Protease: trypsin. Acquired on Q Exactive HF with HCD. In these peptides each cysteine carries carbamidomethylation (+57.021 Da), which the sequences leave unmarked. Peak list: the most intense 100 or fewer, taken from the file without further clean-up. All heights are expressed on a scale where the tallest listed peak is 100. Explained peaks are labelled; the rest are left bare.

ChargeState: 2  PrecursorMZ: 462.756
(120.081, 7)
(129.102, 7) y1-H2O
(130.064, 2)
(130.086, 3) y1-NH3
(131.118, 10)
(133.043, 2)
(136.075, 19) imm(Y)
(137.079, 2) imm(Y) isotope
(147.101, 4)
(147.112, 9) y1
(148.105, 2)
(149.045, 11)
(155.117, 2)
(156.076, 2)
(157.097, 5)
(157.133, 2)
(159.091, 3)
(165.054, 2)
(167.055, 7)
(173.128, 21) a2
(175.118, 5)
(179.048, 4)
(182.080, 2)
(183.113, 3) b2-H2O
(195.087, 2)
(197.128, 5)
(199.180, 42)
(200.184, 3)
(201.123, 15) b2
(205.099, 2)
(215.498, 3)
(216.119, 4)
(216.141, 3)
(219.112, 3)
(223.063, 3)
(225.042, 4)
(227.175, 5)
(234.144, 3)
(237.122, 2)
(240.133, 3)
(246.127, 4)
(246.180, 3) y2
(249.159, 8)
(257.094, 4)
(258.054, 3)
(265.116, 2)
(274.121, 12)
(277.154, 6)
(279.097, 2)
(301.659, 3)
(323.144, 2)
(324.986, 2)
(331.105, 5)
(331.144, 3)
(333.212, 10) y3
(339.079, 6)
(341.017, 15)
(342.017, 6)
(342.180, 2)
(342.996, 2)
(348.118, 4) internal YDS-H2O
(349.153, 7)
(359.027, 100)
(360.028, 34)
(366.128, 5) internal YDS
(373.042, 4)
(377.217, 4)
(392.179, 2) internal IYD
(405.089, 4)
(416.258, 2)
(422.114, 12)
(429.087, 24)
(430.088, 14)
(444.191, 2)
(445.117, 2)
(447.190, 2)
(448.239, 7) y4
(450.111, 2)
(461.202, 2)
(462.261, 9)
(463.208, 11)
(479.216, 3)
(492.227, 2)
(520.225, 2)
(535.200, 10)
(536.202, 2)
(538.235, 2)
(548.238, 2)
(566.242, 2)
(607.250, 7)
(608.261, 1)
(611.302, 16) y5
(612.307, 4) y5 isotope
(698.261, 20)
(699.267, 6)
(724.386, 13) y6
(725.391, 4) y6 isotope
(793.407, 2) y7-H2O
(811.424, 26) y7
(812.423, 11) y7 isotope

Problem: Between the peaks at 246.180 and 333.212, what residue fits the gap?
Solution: A gap of 87.032 fits serine (S), residue mass 87.032.

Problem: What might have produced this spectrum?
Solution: ISIYDSVK
Probability correct: 0.99

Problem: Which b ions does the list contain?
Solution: b2.